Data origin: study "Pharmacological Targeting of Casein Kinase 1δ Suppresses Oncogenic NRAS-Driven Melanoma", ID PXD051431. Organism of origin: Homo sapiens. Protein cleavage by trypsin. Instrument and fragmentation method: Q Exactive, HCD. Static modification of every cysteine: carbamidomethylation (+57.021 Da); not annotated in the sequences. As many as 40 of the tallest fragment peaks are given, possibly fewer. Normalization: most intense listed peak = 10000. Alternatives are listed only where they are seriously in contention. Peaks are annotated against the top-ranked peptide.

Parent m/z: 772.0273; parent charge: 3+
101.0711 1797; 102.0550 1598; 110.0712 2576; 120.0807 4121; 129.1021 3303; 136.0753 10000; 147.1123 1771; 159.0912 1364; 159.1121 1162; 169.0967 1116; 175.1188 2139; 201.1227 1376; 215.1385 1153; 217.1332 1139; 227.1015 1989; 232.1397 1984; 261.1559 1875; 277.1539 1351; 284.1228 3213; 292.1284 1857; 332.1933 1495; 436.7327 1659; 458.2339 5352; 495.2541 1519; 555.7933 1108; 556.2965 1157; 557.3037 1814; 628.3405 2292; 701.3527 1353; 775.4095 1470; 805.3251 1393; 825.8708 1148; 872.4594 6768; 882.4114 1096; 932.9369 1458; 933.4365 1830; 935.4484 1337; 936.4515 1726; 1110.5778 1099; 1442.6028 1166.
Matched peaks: imm(Q) = 101.0711 | imm(E) = 102.0550 | imm(F) = 120.0807 | imm(Y) = 136.0753 | int(AP) = 169.0967 | y1 = 175.1188 | int(TI) = 215.1385 | int(PE) = 227.1015 | y2 = 232.1397 | int(PAD) = 284.1228 | int(YQ) = 292.1284 | y8++ = 436.7327 | y4 = 458.2339 | y5 = 557.3037 | y6 = 628.3405 | y7 = 775.4095 | y16++ = 825.8708 | y8 = 872.4594 | y17++ = 882.4114 | y18++ = 932.9369 | y18++ M+1 = 933.4365 | b14 = 1442.6028
Assignment: SAYQTIDSAEAPADPFAVPEGR, carrying a sodium ion in place of a proton (+21.982 Da) at an undetermined site
Certainty: uncertain
Not ruled out: none in contention
Measured neutral mass: 2313.060 Da